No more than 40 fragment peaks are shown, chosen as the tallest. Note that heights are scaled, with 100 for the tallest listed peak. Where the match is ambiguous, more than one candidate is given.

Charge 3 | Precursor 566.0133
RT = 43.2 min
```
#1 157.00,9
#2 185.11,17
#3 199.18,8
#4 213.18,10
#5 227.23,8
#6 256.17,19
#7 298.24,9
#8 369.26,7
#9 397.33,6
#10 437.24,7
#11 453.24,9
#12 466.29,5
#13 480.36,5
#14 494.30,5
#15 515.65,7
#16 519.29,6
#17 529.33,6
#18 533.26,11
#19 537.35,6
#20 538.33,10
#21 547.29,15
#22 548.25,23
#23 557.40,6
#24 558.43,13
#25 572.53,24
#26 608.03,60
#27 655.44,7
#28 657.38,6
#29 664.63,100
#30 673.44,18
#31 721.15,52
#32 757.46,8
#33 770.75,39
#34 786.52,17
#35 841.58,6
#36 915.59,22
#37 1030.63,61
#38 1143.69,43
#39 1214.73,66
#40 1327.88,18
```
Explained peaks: 157.00: b2, 185.11: b4²⁺, 256.17: b3, 369.26: b4, 515.65: y9²⁺, 547.29: y15³⁺, 558.43: y5, 572.53: y10²⁺, 608.03: y11²⁺, 664.63: y12²⁺, 673.44: y6, 721.15: y13²⁺, 770.75: y14²⁺, 786.52: y7, 915.59: y8, 1030.63: y9, 1143.69: y10, 1214.73: y11, 1327.88: y12
Peptide candidates:
1. GVVIIALDEIDALVKK (confidence 0.99)
Mods: none
Elemental formula: C78H138N18O23
Intensity explained: 78%
Precursor neutral mass: 1695.018 Da
Residues whose order the peaks leave open: A12-K16

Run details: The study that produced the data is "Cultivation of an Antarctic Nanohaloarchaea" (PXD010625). Sample details: run type: fraction series; organism: Candidatus Nanohaloarchaeum antarcticus with Halorubrum lacusprofundi (enrichment co-culture); material: cells (whole cell protein extract); extract: SDS-PAGE gel slice, in-gel trypsin digest; fraction: gel slice 52-95 kDa. Proteins were proteolysed with trypsin. Acquisition was done on Orbitrap Fusion Lumos. Fragment masses are of low resolution, good to about 0.5 m/z.